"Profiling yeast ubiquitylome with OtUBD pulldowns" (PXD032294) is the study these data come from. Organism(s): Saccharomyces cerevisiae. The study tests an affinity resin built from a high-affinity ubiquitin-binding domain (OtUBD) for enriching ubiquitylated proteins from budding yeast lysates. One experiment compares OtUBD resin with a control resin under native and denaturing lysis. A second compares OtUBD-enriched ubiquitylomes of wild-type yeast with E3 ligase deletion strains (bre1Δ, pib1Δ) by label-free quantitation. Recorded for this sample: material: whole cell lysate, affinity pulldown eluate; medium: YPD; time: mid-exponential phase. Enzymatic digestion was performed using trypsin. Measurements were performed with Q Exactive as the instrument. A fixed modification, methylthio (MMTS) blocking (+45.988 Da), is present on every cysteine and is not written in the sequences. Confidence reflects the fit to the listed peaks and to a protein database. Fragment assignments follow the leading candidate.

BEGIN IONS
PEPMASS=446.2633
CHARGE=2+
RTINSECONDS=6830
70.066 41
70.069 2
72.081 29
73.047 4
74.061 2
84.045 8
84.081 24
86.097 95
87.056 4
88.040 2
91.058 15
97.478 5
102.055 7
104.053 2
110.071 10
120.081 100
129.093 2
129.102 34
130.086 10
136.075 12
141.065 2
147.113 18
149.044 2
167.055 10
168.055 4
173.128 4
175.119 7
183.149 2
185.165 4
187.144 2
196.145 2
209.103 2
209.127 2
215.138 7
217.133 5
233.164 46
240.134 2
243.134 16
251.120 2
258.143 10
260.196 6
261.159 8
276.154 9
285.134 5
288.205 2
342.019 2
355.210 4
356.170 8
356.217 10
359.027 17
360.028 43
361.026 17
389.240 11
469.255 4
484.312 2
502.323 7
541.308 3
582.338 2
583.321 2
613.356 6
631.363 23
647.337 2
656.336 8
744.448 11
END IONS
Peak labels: imm F (120.081), imm L/I (86.097), a2 (233.164), y1-H2O (129.102), imm K-NH3 (84.081), y5 (631.363), y1 (147.113), internal LE (243.134), y6 (744.448), y3 (389.240), y2-H2O (258.143), internal LEL (356.217), y1-NH3 (130.086), y2 (276.154), b2 (261.159), imm E-H2O (84.045), imm E (102.055), internal LE-CO (215.138), y4 (502.323), y5-H2O (613.356), y4-H2O (484.312)
Likeliest peptide: FLELLEK - high
Mods: none; Elemental formula: C43H70N8O12; Calculated mass: 890.5113 Da; Precursor mass error: +0.8 ppm; Protein's organism: Saccharomyces cerevisiae